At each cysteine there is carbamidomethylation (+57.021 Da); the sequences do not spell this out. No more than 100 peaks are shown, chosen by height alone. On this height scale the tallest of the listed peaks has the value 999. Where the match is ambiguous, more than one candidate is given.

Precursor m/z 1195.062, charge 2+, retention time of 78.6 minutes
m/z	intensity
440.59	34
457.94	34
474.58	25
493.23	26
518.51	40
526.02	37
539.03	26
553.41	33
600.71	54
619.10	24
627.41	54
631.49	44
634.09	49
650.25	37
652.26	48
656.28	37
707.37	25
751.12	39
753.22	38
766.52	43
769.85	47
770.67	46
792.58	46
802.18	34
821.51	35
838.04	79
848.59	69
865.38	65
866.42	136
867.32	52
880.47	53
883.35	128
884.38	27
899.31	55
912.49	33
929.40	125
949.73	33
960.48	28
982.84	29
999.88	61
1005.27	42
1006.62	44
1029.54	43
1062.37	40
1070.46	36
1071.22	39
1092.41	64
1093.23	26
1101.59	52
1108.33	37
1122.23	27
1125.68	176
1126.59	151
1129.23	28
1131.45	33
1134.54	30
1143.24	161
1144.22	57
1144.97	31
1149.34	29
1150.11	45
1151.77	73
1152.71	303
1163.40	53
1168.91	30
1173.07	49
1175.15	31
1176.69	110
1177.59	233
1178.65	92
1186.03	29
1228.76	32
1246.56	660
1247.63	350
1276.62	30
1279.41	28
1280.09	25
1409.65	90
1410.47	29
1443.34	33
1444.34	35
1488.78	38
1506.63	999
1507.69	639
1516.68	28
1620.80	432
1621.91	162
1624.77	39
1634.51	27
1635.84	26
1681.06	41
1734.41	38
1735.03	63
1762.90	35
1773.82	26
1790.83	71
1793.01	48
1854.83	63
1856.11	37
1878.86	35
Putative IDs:
* YLDTYLNPYPGYYFTGDGAAK | 99%
Molecular formula: C114H153N23O34
Calculated mass: 2388.0950 Da
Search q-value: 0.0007
Organism: Saccharomyces cerevisiae
Residues the ladder does not order: Y1-T4, P10-G11, Y13-K21
Annotation:
  493.23 b4
  656.28 b5
  865.38 b7-18
  866.42 b7-17
  867.32 b7-17 isotope
  883.35 b7
  884.38 b7 isotope
  929.40 y9
  1092.41 y10
  1093.23 y10 isotope
  1131.45 y11-18
  1186.03 parent-18(2+)
  1246.56 y12
  1247.63 y12 isotope
  1409.65 y13
  1410.47 y13 isotope
  1506.63 y14
  1507.69 y14 isotope
  1620.80 y15
  1621.91 y15 isotope
  1854.83 b15-17
  1878.86 y17-18

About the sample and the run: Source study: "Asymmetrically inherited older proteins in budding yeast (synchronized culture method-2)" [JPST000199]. Derived from Saccharomyces cerevisiae. The study seeks yeast proteins whose older copies are preferentially retained by mother cells at division, which may contribute to replicative aging. Virgin G1 cells were grown through one synchronized cycle while newly synthesized proteins were labelled with stable-isotope amino acids; mother and daughter cells were then separated and their proteomes analysed in three datasets, each fractionated. Experimental condition: run type: fraction series; material: mother cells; time: one synchronized cell cycle from virgin G1 cells; fraction: 2. Digestion was done with trypsin. These spectra were measured on LTQ Orbitrap. The fragment scans are low resolution (about ±0.5 m/z).